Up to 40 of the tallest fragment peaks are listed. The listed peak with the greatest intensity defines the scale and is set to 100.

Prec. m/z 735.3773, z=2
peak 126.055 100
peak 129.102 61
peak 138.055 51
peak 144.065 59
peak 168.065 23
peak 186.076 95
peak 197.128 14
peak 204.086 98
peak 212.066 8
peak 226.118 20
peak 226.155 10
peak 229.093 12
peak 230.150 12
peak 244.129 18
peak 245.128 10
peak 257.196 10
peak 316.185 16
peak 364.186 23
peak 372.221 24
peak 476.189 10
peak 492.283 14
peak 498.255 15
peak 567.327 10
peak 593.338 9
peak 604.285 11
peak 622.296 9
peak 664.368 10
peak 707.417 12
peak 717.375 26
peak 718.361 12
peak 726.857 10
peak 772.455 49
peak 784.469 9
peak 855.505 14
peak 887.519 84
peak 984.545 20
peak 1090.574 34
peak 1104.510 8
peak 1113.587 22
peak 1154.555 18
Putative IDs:
* NNQEEASRPKPVT (confidence 90%)
Mods: none
Chemical formula: C60H100N20O23
Mass error: +8.9 ppm
Matched intensity: 12%
Bond coverage: 6 of 12
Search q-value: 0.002
Species: Diaphorina citri
Observed mass: 1468.740 Da
Annotated peaks:
peak 126.055 100 (unknown)
peak 129.102 61 (unknown)
peak 138.055 51 (unknown)
peak 144.065 59 (unknown)
peak 168.065 23 (unknown)
peak 186.076 95 (unknown)
peak 197.128 14 (unknown)
peak 204.086 98 (unknown)
peak 212.066 8 (b2-NH3)
peak 226.118 20 (unknown)
peak 226.155 10 (unknown)
peak 229.093 12 (b2)
peak 230.150 12 (unknown)
peak 244.129 18 (unknown)
peak 245.128 10 (unknown)
peak 257.196 10 (unknown)
peak 316.185 16 (y3)
peak 364.186 23 (unknown)
peak 372.221 24 (unknown)
peak 476.189 10 (unknown)
peak 492.283 14 (unknown)
peak 498.255 15 (unknown)
peak 567.327 10 (unknown)
peak 593.338 9 (unknown)
peak 604.285 11 (unknown)
peak 622.296 9 (unknown)
peak 664.368 10 (unknown)
peak 707.417 12 (unknown)
peak 717.375 26 (unknown)
peak 718.361 12 (unknown)
peak 726.857 10 (prec-NH3²⁺)
peak 772.455 49 (unknown)
peak 784.469 9 (y7)
peak 855.505 14 (y8)
peak 887.519 84 (unknown)
peak 984.545 20 (y9)
peak 1090.574 34 (unknown)
peak 1104.510 8 (unknown)
peak 1113.587 22 (y10)
peak 1154.555 18 (b10)

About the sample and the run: Sample source (organism): Diaphorina citri. Protease treatment was omitted before the peptides were measured. The measurements were made on Orbitrap Fusion Lumos.